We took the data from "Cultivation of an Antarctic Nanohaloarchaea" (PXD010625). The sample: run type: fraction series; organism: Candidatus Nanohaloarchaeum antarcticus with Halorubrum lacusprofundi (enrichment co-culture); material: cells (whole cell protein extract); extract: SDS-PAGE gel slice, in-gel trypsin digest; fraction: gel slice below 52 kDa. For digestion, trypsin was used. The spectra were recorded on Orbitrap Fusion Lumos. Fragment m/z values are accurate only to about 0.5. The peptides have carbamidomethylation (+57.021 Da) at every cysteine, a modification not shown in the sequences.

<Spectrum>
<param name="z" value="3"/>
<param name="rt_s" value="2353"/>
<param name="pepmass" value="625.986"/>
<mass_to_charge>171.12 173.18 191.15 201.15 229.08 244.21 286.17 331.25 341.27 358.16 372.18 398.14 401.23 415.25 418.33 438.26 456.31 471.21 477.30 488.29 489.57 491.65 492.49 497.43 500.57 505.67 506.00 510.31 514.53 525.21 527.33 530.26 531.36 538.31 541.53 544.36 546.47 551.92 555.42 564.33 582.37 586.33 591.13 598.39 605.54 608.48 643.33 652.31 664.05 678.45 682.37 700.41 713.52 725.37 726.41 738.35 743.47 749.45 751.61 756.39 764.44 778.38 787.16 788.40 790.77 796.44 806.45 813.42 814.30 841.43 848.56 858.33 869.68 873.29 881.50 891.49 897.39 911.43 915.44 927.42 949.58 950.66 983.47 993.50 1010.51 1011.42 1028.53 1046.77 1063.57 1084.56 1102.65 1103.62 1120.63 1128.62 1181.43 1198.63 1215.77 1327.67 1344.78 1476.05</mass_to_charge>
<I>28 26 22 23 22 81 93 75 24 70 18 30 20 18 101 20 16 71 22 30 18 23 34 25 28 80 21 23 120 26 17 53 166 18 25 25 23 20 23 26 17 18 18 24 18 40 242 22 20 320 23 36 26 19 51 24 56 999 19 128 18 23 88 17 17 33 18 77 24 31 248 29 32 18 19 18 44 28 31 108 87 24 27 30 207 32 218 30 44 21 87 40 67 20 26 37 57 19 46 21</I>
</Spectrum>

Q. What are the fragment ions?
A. 171.12: b2; 244.21: y2; 286.17: b3; 331.25: y3; 401.23: y4-NH3; 418.33: y4; 505.67: b10-H2O^2; 531.36: y5; 564.33: b11^2; 643.33: b6; 678.45: y6; 749.45: y7; 756.39: b7; 787.16: y15-H2O^2; 813.42: b8; 814.30: b8 iso1; 848.56: y8; 927.42: b9; 949.58: y9; 950.66: y9 iso1; 1010.51: b10-H2O; 1011.42: b10-H2O iso1; 1028.53: b10; 1063.57: y10; 1102.65: y11-H2O; 1120.63: y11; 1198.63: b12; 1344.78: y13-H2O

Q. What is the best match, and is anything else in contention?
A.
1) IGDPMELGNTVAFLSSPK, probability 0.99

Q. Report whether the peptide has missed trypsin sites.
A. Missed cleavages: none.

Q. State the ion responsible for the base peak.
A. Ion: y7. m/z: 749.45. Corresponds to the last 7 residues (AFLSSPK), charge 1+.